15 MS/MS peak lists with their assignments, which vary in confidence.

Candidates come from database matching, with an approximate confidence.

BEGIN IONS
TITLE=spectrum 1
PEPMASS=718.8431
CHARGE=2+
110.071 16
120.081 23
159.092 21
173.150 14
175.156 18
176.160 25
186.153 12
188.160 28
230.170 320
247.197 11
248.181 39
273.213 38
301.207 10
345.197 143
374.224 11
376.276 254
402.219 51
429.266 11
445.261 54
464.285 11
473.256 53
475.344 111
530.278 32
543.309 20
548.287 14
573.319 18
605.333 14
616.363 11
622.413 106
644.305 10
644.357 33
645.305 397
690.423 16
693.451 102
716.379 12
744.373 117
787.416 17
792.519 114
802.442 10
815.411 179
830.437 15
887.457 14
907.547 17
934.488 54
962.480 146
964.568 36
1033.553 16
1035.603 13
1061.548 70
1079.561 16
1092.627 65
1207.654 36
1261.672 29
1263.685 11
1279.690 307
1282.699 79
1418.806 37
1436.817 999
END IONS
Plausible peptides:
1. (tmt)-AQNTWGC(cam)GNSL (favoured, 70%)
Peak annotations:
  159.092 immonium W
  230.170 cleaved tag
  273.213 a1
  301.207 b1
  429.266 b2
  543.309 b3
  616.363 a4
  644.357 b4
  802.442 a5
  830.437 b5
  887.457 b6

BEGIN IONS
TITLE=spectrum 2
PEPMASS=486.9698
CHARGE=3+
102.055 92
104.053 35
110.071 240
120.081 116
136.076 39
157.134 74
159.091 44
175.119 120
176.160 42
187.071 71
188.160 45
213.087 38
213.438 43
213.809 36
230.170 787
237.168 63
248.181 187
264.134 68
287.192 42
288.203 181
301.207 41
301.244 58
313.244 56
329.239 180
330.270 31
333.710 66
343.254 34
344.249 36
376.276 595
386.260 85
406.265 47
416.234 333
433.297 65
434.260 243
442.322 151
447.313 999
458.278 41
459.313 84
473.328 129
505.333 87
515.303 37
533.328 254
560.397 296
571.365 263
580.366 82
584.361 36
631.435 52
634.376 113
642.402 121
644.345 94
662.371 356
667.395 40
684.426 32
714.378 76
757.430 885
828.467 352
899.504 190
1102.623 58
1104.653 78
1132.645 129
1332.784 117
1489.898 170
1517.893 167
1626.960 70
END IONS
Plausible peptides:
1. (tmt)-VLEADAAIAK(tmt) (secure, 99%)
Molecular formula: C60[13C]8H117N13[15N]2O19
Precursor mass error: +1.1 ppm
Explained intensity: 52%
Peak annotations:
  102.055 immonium E
  187.071 int. AD
  230.170 cleaved tag
  301.244 a1
  329.239 b1
  376.276 y1
  442.322 b2
  447.313 y2
  560.397 y3
  571.365 b3
  631.435 y4
  642.402 b4
  757.430 b5
  828.467 b6
  899.504 b7

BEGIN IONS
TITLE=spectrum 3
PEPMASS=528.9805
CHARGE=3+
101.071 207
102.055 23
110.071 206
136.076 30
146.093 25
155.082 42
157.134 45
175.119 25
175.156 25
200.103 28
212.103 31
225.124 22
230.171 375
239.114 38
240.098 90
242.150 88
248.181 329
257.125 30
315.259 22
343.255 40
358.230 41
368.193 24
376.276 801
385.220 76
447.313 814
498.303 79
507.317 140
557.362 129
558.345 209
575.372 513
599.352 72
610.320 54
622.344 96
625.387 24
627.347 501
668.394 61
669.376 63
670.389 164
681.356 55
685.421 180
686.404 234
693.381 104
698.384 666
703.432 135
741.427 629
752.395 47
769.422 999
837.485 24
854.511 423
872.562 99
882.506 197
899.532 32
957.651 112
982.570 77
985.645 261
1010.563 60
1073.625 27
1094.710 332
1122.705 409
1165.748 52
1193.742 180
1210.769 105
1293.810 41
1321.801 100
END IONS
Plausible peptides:
1. RVELEAALQQAK(tmt) (secure, 99%)
Molecular formula: C66[13C]4H122N19[15N]O21
Precursor mass error: -0.1 ppm
Explained intensity: 71%
Peak annotations:
  101.071 immonium Q
  102.055 immonium E
  200.103 int. QA
  230.171 cleaved tag
  242.150 int. LQ
  257.125 int. QQ
  368.193 b3-NH3
  376.276 y1
  385.220 b3
  447.313 y2
  498.303 b4
  557.362 y3-H2O
  558.345 y3-NH3
  575.372 y3
  599.352 a5
  610.320 b5-NH3
  627.347 b5
  670.389 a6
  681.356 b6-NH3
  685.421 y4-H2O
  686.404 y4-NH3
  698.384 b6
  703.432 y4
  741.427 a7
  752.395 b7-NH3
  769.422 b7
  854.511 a8
  882.506 b8
  982.570 a9
  1010.563 b9

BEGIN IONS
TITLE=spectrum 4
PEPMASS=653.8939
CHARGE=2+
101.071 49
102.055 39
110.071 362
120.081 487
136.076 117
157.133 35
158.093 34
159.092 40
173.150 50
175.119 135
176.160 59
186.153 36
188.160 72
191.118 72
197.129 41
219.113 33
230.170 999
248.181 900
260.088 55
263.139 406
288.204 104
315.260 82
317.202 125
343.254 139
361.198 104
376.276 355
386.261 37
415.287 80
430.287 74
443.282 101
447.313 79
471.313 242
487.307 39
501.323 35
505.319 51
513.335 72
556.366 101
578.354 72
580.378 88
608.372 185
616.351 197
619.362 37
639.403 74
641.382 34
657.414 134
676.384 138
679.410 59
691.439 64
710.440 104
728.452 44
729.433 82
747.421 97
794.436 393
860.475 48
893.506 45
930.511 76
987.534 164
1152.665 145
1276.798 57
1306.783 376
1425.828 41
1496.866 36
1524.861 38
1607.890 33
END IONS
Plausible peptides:
1. (tmt)-SLADIMAK(tmt) (probable, 90%)
Molecular formula: C52[13C]8H105N11[15N]2O16S
Precursor mass error: +0.0 ppm
Explained intensity: 29%
Peak annotations:
  230.170 cleaved tag
  317.202 b1
  376.276 y1
  430.287 b2
  447.313 y2
  501.323 b3
  578.354 y3
  616.351 b4
  691.439 y4
  729.433 b5
  860.475 b6
  1306.783 parent

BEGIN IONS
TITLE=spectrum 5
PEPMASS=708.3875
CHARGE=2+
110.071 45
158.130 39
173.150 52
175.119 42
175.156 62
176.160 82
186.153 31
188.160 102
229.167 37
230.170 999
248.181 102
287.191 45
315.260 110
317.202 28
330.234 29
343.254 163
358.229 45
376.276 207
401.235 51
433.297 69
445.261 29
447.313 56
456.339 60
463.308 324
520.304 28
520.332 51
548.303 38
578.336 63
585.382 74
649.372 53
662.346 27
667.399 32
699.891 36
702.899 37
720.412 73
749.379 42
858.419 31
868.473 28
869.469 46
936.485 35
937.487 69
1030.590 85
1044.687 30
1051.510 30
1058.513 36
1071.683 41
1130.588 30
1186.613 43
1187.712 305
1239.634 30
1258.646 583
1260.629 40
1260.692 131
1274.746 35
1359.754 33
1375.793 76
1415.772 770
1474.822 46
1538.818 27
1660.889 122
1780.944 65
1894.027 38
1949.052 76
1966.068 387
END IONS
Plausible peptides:
1. (tmt)-GGGFGGSFSGK(tmt) (probable, 90%)
Molecular formula: C58[13C]8H100N14[15N]2O18
Precursor mass error: -0.4 ppm
Explained intensity: 36%
Peak annotations:
  230.170 cleaved tag
  287.191 b1
  376.276 y1
  401.235 b3
  433.297 y2
  520.332 y3
  548.303 b4
  662.346 b6
  667.399 y4
  749.379 b7
  868.473 y7
  1415.772 parent

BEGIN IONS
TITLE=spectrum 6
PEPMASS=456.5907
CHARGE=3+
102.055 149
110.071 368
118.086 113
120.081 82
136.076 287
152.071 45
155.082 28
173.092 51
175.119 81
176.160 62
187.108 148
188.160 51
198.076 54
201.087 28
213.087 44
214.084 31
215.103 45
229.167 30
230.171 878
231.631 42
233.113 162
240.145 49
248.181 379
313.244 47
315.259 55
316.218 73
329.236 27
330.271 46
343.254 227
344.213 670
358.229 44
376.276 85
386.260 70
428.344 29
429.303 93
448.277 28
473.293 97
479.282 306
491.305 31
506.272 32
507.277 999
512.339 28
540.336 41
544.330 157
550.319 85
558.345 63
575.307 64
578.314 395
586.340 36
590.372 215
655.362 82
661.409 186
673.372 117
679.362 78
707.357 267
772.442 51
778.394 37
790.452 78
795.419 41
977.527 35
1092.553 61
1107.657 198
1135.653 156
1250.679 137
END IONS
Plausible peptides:
1. (tmt)-NYAEAK(tmt)DV (secure, 99%)
Molecular formula: C55[13C]8H100N12[15N]2O19
Precursor mass error: +0.3 ppm
Explained intensity: 71%
Peak annotations:
  102.055 immonium E
  118.086 y1
  136.076 immonium Y
  173.092 int. AE-CO
  201.087 int. AE
  215.103 y2-H2O
  230.171 cleaved tag
  233.113 y2
  316.218 a1
  344.213 b1
  429.303 int. AK(tmt)
  473.293 int. K(tmt)D
  479.282 a2
  507.277 b2
  540.336 int. EAK(tmt)-H2O
  544.330 int. AK(tmt)D
  550.319 a3
  558.345 int. EAK(tmt)
  578.314 b3
  590.372 y3
  661.409 y4
  673.372 int. EAK(tmt)D
  679.362 a4
  707.357 b4
  772.442 y5-H2O
  778.394 b5
  790.452 y5
  1107.657 a6
  1135.653 b6
  1250.679 b7

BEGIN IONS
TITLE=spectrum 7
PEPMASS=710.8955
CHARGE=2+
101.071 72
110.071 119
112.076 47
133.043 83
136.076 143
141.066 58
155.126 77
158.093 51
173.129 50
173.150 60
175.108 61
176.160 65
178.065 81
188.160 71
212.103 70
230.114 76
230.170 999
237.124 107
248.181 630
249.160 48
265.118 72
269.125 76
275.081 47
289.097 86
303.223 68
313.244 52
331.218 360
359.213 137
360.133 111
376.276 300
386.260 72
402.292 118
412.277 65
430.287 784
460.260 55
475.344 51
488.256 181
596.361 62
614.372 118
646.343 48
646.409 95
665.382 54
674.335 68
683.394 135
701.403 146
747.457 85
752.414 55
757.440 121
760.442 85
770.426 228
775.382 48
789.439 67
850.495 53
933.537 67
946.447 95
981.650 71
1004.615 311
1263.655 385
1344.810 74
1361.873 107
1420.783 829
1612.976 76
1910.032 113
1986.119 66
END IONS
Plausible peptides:
1. (tmt)-EEWTGNVK(tmt) (secure, 99%)
Molecular formula: C58[13C]8H103N13[15N]2O19
Precursor mass error: +0.1 ppm
Explained intensity: 37%
Peak annotations:
  230.170 cleaved tag
  331.218 a1
  359.213 b1
  376.276 y1
  460.260 a2
  475.344 y2
  488.256 b2
  646.343 a3
  646.409 y4
  674.335 b3
  747.457 y5
  775.382 b4
  933.537 y6
  946.447 b6
  1420.783 parent

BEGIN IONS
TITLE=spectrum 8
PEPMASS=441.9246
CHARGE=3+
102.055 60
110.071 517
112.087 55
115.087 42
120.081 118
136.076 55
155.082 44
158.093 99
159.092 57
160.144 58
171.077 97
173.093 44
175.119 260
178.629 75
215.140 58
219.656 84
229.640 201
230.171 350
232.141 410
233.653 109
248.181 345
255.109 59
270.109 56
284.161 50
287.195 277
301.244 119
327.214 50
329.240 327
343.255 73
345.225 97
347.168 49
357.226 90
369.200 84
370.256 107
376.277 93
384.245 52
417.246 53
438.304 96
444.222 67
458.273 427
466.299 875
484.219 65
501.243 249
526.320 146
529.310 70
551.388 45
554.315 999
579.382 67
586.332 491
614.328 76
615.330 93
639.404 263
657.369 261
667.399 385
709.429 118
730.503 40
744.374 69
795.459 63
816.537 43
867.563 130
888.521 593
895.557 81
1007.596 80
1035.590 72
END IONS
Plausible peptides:
1. (tmt)-GPP(ox)GLAGAP(ox)GLR (favoured, 70%)
Peak annotations:
  112.087 immonium R-NH3
  158.093 y1-NH3
  175.119 y1
  229.640 y4 2+
  230.171 cleaved tag
  284.161 int. P(ox)GL
  287.195 b1
  327.214 y3-H2O
  345.225 y3
  384.245 b2
  458.273 y4
  526.320 a4
  529.310 y5
  554.315 b4
  586.332 y6
  639.404 a5
  657.369 y7
  667.399 b5
  795.459 b7

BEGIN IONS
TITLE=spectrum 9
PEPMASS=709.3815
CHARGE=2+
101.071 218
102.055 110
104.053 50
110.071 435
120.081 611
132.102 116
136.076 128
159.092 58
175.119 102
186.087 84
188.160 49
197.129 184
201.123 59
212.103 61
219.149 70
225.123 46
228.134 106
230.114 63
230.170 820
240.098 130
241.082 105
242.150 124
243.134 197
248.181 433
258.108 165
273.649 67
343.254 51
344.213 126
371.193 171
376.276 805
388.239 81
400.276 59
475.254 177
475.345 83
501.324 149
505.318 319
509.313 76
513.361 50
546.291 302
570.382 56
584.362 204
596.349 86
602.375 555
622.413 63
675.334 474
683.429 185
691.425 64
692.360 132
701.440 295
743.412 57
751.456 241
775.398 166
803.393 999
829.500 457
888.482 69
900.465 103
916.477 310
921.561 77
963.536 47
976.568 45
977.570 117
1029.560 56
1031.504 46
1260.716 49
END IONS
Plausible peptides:
1. (tmt)-NMAEQIIQEI (secure, 99%)
Molecular formula: C58[13C]4H105N14[15N]O20S
Precursor mass error: -0.1 ppm
Explained intensity: 36%
Peak annotations:
  101.071 immonium Q
  102.055 immonium E
  104.053 immonium M
  132.102 y1
  230.170 cleaved tag
  243.134 y2-H2O
  344.213 b1
  371.193 y3-H2O
  475.254 b2
  546.291 b3
  675.334 b4
  775.398 a5
  803.393 b5
  888.482 a6
  916.477 b6
  1029.560 b7

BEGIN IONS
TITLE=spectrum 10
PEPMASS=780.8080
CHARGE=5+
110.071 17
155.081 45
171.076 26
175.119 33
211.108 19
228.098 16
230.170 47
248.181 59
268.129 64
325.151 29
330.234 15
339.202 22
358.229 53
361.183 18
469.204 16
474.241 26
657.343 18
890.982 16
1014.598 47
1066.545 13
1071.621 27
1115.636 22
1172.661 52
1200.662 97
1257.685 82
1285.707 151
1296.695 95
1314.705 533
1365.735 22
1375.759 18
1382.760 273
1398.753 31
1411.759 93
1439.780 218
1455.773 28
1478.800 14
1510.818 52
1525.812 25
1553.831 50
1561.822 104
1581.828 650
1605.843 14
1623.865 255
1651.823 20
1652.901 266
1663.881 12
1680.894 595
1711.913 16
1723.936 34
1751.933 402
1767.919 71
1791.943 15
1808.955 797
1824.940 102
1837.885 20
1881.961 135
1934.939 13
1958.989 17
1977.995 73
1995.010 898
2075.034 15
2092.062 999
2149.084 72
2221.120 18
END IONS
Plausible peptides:
1. (tmt)-GAP(ox)GEK(tmt)GEGGPP(ox)GVAGPP(ox)GGSGP(ox)AGPP(ox)GP(ox)QGVK(tmt)GER (favoured, 70%)
Peak annotations:
  155.081 int. GP
  171.076 int. P(ox)G
  175.119 y1
  211.108 int. PP(ox)
  228.098 int. P(ox)GG
  230.170 cleaved tag
  268.129 int. GPP(ox)
  325.151 int. GGPP(ox)
  330.234 a2
  358.229 b2
  361.183 y3
  469.204 int. P(ox)GP(ox)QG
  657.343 b5
  1014.598 b6
  1071.621 b7
  1115.636 y8
  1172.661 y9
  1200.662 b8
  1257.685 b9
  1285.707 y10
  1296.695 b10-H2O
  1314.705 b10
  1365.735 y11-NH3
  1382.760 y11
  1411.759 b11
  1439.780 y12
  1510.818 y13
  1553.831 a13
  1581.828 b13
  1605.843 y14-H2O
  1623.865 y14
  1652.901 a14
  1663.881 b14-NH3
  1680.894 b14
  1723.936 a15
  1751.933 b15
  1767.919 y16
  1791.943 b16-NH3
  1808.955 b16
  1824.940 y17
  1881.961 y18
  1977.995 y19-NH3
  1995.010 y19
  2075.034 y20-NH3
  2092.062 y20
  2149.084 y21

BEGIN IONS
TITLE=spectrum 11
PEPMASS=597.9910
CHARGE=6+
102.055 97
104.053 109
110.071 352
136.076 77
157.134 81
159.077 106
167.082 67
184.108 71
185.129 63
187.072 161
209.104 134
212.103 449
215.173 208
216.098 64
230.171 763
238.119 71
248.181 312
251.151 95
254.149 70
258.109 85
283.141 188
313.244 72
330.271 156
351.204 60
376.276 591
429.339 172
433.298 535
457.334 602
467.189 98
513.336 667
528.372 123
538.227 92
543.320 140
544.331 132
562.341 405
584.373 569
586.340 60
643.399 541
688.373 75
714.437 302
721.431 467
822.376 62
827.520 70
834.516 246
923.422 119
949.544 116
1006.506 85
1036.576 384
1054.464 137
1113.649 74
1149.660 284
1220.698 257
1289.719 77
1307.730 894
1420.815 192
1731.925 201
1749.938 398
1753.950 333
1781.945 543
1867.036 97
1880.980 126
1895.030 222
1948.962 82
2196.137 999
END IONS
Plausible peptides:
1. K(tmt)VADALTNAVAHVDDMPNALSALSDLHAHK(tmt) (secure, 98%)
Molecular formula: C150[13C]8H258N42[15N]2O48S
Precursor mass error: -0.2 ppm
Explained intensity: 67%
Peak annotations:
  104.053 immonium M
  110.071 immonium H
  157.134 int. AL-CO
  159.077 int. SA
  184.108 int. PN-CO
  185.129 int. AL
  187.072 int. AD
  209.104 int. AH
  212.103 int. PN
  216.098 int. TN
  230.171 cleaved tag
  251.151 int. LH
  258.109 int. ADA
  283.141 int. PNA
  330.271 a1
  376.276 y1
  429.339 a2
  457.334 b2
  467.189 int. HVDD
  513.336 y2
  528.372 b3
  584.373 y3
  643.399 b4
  714.437 b5
  721.431 y4
  827.520 b6
  834.516 y5
  949.544 y6
  1036.576 y7
  1113.649 b9
  1149.660 y8
  1220.698 y9
  1289.719 y10-H2O
  1307.730 y10
  1420.815 b12
  1731.925 b15-H2O
  1749.938 b15
  1880.980 b16

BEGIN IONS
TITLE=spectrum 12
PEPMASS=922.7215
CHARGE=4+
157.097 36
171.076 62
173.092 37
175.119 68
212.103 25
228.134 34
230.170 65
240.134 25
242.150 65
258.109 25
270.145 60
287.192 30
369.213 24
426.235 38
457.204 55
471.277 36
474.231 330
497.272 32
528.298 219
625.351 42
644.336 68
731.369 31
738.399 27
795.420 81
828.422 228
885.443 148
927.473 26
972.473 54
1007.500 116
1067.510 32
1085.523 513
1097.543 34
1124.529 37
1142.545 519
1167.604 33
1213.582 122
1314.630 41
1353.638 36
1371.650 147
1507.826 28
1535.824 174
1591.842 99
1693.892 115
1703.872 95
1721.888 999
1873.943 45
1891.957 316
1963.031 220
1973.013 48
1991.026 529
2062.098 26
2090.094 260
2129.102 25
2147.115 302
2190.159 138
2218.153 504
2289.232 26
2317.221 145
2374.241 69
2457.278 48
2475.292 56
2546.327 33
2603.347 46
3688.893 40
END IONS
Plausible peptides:
1. (tmt)-GPSGPP(ox)GPDGNK(tmt)GEP(ox)GVVGAVGTAGP(ox)SGPSGLP(ox)GER (favoured, 75%)
Peak annotations:
  157.097 int. GV
  171.076 int. P(ox)G
  173.092 int. TA
  175.119 y1
  228.134 int. VGA
  230.170 cleaved tag
  258.109 int. GP(ox)S
  270.145 int. P(ox)GV
  287.192 b1
  369.213 int. P(ox)GVV
  426.235 int. P(ox)GVVG
  457.204 y4-NH3
  471.277 b3
  474.231 y4
  497.272 int. P(ox)GVVGA
  528.298 b4
  625.351 b5
  644.336 y6
  731.369 y7
  738.399 b6
  795.420 b7
  828.422 y8
  885.443 y9
  927.473 y21 2+
  972.473 y10
  1007.500 b9
  1067.510 y11-H2O
  1085.523 y11
  1124.529 y12-H2O
  1142.545 y12
  1213.582 y13
  1314.630 y14
  1353.638 y15-H2O
  1371.650 y15
  1507.826 a12
  1535.824 b12
  1693.892 a14
  1703.872 b14-H2O
  1721.888 b14
  1873.943 b16-H2O
  1891.957 b16
  1963.031 a17
  1973.013 b17-H2O
  1991.026 b17
  2062.098 a18
  2090.094 b18
  2129.102 b19-H2O
  2147.115 b19
  2190.159 a20
  2218.153 b20
  2289.232 a21
  2317.221 b21
  2374.241 b22
  2457.278 b23-H2O
  2475.292 b23
  2546.327 b24
  2603.347 b25

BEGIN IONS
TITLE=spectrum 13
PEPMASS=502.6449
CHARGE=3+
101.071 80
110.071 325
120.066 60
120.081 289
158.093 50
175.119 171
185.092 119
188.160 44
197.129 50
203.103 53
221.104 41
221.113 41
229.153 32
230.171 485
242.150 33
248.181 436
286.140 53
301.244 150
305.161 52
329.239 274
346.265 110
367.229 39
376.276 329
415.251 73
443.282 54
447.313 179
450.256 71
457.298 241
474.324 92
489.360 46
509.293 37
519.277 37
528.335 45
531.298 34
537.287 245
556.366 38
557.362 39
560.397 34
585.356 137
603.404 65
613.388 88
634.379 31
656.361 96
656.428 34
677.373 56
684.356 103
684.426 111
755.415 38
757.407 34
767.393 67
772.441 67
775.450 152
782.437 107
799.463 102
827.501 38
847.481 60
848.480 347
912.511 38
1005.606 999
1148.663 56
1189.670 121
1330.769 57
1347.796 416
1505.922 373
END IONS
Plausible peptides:
1. (tmt)-NAIRDFIAK(tmt) (probable, 95%)
Molecular formula: C63[13C]8H118N16[15N]2O17
Precursor mass error: -0.2 ppm
Explained intensity: 24%
Peak annotations:
  120.081 immonium F
  230.171 cleaved tag
  376.276 y1
  415.251 b2
  447.313 y2
  528.335 b3
  560.397 y3
  782.437 b5-NH3
  799.463 b5
  1505.922 parent

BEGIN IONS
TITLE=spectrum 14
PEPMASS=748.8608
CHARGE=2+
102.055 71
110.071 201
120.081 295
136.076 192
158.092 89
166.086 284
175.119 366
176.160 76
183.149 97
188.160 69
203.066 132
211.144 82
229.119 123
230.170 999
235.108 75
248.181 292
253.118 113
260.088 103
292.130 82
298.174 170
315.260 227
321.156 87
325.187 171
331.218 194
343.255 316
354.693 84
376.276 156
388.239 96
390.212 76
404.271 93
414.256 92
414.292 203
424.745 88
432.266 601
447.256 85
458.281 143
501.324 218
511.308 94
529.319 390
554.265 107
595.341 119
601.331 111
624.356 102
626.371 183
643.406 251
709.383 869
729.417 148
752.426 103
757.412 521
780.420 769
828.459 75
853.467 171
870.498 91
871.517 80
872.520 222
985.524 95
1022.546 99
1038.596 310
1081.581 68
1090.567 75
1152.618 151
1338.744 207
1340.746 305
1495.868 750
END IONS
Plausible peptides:
1. (tmt)-TTPPMLDSDGSF (secure, 99%)
Molecular formula: C62[13C]4H102N13[15N]O23S
Precursor mass error: +0.2 ppm
Explained intensity: 36%
Peak annotations:
  120.081 immonium F
  166.086 y1
  230.170 cleaved tag
  235.108 y2-H2O
  253.118 y2
  260.088 int. SDG
  292.130 y3-H2O
  331.218 b1
  404.271 a2
  414.256 b2-H2O
  432.266 b2
  501.324 a3
  511.308 b3-H2O
  529.319 b3
  554.265 int. PPMLD
  626.371 b4
  729.417 a5
  757.412 b5
  870.498 b6
  985.524 b7

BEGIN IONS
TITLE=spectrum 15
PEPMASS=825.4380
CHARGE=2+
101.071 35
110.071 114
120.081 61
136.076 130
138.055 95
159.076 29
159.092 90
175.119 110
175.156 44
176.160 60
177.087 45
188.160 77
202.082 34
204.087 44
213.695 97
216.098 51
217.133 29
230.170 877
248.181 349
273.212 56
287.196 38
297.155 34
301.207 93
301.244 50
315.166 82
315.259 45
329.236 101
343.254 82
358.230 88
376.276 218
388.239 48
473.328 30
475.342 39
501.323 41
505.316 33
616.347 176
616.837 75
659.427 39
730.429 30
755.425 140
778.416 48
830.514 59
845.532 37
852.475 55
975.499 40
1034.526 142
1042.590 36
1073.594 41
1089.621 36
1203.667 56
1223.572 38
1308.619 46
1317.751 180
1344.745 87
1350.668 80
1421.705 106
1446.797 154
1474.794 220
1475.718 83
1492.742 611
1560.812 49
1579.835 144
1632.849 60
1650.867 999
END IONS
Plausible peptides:
1. (tmt)-ASLDRPFTNLESA (probable, 85%)
Molecular formula: C69[13C]4H117N18[15N]O24
Precursor mass error: -0.5 ppm
Explained intensity: 26%
Peak annotations:
  120.081 immonium F
  159.076 y2-H2O
  177.087 y2
  230.170 cleaved tag
  273.212 a1
  301.207 b1
  388.239 b2
  473.328 a3
  501.323 b3
  616.347 b4
  755.425 b5-NH3
  852.475 b6-NH3
  1034.526 y9
  1344.745 b10
  1560.812 b12

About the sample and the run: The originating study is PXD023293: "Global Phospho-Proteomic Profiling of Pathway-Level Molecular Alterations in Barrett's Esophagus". The sample under study is from Homo sapiens. Peptides were generated by digestion with trypsin. The instrument in this experiment was Q Exactive HF-X. These are deconvoluted peaks, so an ion of higher charge, the precursor included, can appear at its 1+ m/z.